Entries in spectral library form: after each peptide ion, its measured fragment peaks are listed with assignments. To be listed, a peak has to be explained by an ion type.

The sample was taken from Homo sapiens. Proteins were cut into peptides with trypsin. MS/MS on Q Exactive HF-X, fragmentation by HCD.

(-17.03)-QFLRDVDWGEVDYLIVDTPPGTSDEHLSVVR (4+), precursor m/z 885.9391
316.151 = 3 "int VDT"
401.166 = 5 "int GEVD"
460.283 = 3 "y4"
615.280 = 5 "b10 2+"
648.828 = 8 "y12 2+"
688.355 = 5 "y13-H2O 2+"
688.848 = 4 "y13-NH3 2+"
697.355 = 100 "y13 2+"
738.869 = 5 "y14-H2O 2+"
747.877 = 15 "y14 2+"
796.377 = 6 "y15-H2O 2+"
805.393 = 5 "y15 2+"
839.467 = 3 "y7"
845.918 = 5 "y16-H2O 2+"
854.922 = 9 "y16 2+"
857.411 = 12 "b7"
902.456 = 4 "y17-H2O 2+"
911.459 = 4 "y17 2+"
1041.520 = 3 "y9"
1043.486 = 17 "b8"
1100.509 = 5 "b9"
1199.597 = 6 "y11"
1229.550 = 15 "b10"
1296.645 = 17 "y12"
1328.615 = 6 "b11"
1393.707 = 10 "y13"
1443.650 = 27 "b12"
1606.692 = 14 "b13"
1719.792 = 10 "b14"
Certainty: 99%

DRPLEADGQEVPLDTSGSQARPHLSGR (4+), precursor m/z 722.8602
201.123 = 6 "int LS"
211.144 = 3 "int PL"
272.137 = 3 "b2"
326.168 = 3 "int EVP"
482.270 = 3 "b4"
491.731 = 3 "b9 2+"
556.251 = 10 "b10 2+"
560.291 = 14 "y16 3+"
611.310 = 5 "b5"
626.832 = 4 "y12 2+"
677.350 = 14 "y13 2+"
734.865 = 15 "y14 2+"
791.406 = 9 "y15 2+"
797.377 = 7 "b7"
830.923 = 2 "y16-H2O 2+"
831.422 = 7 "y16-NH3 2+"
839.931 = 100 "y16 2+"
854.394 = 4 "b8"
953.995 = 3 "y18 2+"
982.461 = 6 "b9"
1111.499 = 22 "b10"
1182.575 = 3 "a11"
1210.564 = 9 "b11"
Certainty: 99%